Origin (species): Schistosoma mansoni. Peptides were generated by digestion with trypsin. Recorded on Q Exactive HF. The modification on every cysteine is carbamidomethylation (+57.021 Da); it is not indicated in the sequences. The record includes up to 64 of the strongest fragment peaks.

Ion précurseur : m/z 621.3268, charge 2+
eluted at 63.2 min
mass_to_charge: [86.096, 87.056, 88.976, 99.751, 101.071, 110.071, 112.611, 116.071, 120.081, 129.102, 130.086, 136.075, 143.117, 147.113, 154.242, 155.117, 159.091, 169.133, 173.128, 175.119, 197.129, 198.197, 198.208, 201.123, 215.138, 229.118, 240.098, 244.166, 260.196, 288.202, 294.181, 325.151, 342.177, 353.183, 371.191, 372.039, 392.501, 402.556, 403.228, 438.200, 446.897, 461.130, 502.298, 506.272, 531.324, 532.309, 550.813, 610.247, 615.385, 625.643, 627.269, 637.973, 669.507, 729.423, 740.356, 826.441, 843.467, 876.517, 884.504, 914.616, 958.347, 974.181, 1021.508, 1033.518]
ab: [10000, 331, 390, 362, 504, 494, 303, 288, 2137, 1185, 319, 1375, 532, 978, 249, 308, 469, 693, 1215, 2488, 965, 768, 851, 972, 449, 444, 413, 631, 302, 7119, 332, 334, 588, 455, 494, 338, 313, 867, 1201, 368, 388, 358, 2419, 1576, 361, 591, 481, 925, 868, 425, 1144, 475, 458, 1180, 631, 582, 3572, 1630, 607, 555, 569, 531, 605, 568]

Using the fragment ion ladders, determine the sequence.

The neutral mass of the precursor (m/z 621.3268, 2+) is 1240.639 Da.

Reading the y ions from the C-terminus, with water plus a proton (19.018) as the start:
y1 175.119: +156.101 = R
y2 288.202: +113.083 = L/I
y3 403.228: +115.026 = D
y4 502.298: +99.070 = V
y5 615.385: +113.087 = L/I
y6 729.423: +114.038 = N
y7 843.467: +114.044 = N
Delta mass, final y ion to intact peptide (MH+): 398.18 = a gap, not read here

Here is the b series, read from the N-terminus and starting from a proton (1.007):
b? 627.269: +626.262 = a gap, not read here
b? 740.356: +113.087 = L/I

So far the sequence reads <398.18>NNLVDLR, with masses in place of the unread parts. L is written for L/I.

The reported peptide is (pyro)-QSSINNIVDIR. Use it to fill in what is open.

- (pyro)-QSSI: calculated 398.180, observed 398.18
Calculated mass 1240.641 Da; observed 1240.639 Da.

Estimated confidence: near certain
Peak assignments: 175.119 y1 +R; 288.202 y2 +I; 403.228 y3 +D; 502.298 y4 +V; 615.385 y5 +I; 729.423 y6 +N; 843.467 y7 +N; 627.269 b6; 740.356 b7 +I; 826.441 y7-NH3; 610.247 b6-NH3; 173.128 int(SI-CO); 201.123 int(SI); 229.118 int(DI); 342.177 int(INN); 86.096 L/I immonium; 87.056 N immonium; 101.071 Q immonium